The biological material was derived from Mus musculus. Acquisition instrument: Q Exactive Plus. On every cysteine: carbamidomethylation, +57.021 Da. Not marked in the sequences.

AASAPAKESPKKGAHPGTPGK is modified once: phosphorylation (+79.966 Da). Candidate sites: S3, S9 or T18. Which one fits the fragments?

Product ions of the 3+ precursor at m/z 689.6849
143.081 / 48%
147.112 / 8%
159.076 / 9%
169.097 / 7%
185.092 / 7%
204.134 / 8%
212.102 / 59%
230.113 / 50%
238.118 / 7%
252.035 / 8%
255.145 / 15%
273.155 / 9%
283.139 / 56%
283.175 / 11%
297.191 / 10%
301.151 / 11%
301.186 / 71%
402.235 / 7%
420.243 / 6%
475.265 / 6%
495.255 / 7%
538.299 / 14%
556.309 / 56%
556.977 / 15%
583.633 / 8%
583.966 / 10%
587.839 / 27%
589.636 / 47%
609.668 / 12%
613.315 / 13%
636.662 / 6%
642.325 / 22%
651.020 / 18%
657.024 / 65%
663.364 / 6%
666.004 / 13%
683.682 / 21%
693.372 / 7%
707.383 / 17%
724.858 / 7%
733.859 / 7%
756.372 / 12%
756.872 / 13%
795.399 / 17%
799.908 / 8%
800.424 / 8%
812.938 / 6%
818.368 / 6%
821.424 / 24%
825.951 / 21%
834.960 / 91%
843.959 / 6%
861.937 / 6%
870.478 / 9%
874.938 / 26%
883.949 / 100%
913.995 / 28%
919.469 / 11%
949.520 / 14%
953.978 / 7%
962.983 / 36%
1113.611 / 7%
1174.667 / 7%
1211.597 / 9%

S9, not S3, is consistent with b3 at 230.113, b4 at 301.151 and y18++ at 919.469. For y6 at 556.309, y12++ at 587.839 and y9 at 821.424, S9 gives a match and placement on T18 gives none. It sits on S9: AASAPAKES[Phospho]PKKGAHPGTPGK.

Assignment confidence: confident
What each peak is: y1 = 147.112, y2 = 204.134, y3 = 301.186, y4 = 402.235, y6 = 556.309, y7 = 693.372, y9 = 821.424, y10 = 949.520, y10++ = 475.265, y12 = 1174.667, y12++ = 587.839, y15++ = 799.908, y18++ = 919.469, y18+++ = 613.315, y19++ = 962.983, y19+++ = 642.325, y20+++ = 666.004, b2 = 143.081, b3 = 230.113, b4 = 301.151, b15++ = 756.372, y3-H2O = 283.175, y6-H2O = 538.299, y18-H3PO4++ = 870.478, y19-H3PO4++ = 913.995, y19-H2O++ = 953.978, b3-H2O = 212.102, b4-H2O = 283.139, b9-H3PO4 = 795.399, b15-H3PO4++ = 707.383, a4 = 273.155, precursor-H3PO4+++ = 657.024, precursor-H2O+++ = 683.682, internal AS = 159.076, internal AP = 169.097, internal PAK = 297.191, b15++ M+1 = 756.872